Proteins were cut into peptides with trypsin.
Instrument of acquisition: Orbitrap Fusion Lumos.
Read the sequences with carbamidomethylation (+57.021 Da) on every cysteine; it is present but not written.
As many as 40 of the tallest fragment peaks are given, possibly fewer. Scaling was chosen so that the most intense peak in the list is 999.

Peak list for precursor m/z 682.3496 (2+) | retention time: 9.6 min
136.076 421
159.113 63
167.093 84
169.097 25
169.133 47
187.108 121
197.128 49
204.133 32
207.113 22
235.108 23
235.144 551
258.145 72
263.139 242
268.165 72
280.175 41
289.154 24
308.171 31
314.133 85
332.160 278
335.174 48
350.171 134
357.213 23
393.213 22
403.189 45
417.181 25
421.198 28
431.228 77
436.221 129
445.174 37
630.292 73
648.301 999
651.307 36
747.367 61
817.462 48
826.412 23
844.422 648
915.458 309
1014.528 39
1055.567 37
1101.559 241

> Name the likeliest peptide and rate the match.
YVSVAPVPDTMGK
Probability: 0.99

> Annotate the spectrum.
immonium Y	136.076
internal AP	169.097
internal PV-CO	169.133
y2-NH3	187.108
internal PV	197.128
y2	204.133
a2	235.144
internal SVA	258.145
b2	263.139
internal VAP	268.165
internal PDT	314.133
b3-H2O	332.160
y3	335.174
b3	350.171
internal VSVA	357.213
b4-H2O	431.228
y4	436.221
internal PDTM	445.174
y6-H2O	630.292
y6	648.301
y7	747.367
y8-H2O	826.412
y8	844.422
y9	915.458
y10	1014.528
y11	1101.559

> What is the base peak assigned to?
m/z 648.301 = y6; the last 6 residues (PDTMGK), charge 1+.

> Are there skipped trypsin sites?
No site was missed.